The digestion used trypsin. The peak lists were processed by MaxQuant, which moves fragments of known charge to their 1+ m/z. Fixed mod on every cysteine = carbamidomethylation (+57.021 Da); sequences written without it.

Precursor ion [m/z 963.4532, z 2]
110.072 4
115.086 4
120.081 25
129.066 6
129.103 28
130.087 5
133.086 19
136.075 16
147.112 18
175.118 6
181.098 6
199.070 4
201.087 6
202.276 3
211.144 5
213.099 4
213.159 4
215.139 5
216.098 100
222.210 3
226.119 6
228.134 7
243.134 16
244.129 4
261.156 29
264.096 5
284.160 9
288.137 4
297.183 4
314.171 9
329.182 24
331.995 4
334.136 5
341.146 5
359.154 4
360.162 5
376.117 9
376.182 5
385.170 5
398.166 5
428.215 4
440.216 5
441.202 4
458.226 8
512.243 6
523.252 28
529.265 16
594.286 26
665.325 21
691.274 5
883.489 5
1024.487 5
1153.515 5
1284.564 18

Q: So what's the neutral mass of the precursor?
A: 1924.892 Da, the result of (m/z minus 1.00728) times 2.

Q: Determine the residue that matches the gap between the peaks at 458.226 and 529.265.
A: The peaks are 71.039 apart, matching alanine (A) with residue mass 71.037.

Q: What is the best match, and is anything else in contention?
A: TNLEAIMEDMLAAFDNK
Estimated probability: 0.99

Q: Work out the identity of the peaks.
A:
* 120.081 = Imm-F
* 129.103 = y1-H2O+
* 130.087 = y1-NH3+
* 147.112 = y1+
* 199.070 = b2-NH3+
* 201.087 = internal EA
* 215.139 = internal LE-CO
* 216.098 = b2+
* 228.134 = internal NL
* 243.134 = internal LE
* 244.129 = y2-NH3+
* 261.156 = y2+
* 314.171 = internal LEA
* 329.182 = b3+
* 359.154 = y3-NH3+
* 376.117 = internal MED
* 376.182 = y3+
* 428.215 = internal NLEA
* 440.216 = b4-H2O+
* 441.202 = b4-NH3+
* 458.226 = b4+
* 512.243 = b5-NH3+
* 523.252 = y4+
* 529.265 = b5+
* 594.286 = y5+
* 665.325 = y6+
* 1024.487 = y9+
* 1153.515 = y10+
* 1284.564 = y11+

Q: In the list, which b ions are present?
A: b2, b3, b4 and b5.

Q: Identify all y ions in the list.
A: y1, y2, y3, y4, y5, y6, y9, y10 and y11.

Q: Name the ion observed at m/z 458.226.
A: The peak at m/z 458.226 comes from b4+, that is, the first 4 residues (TNLE), charge 1+.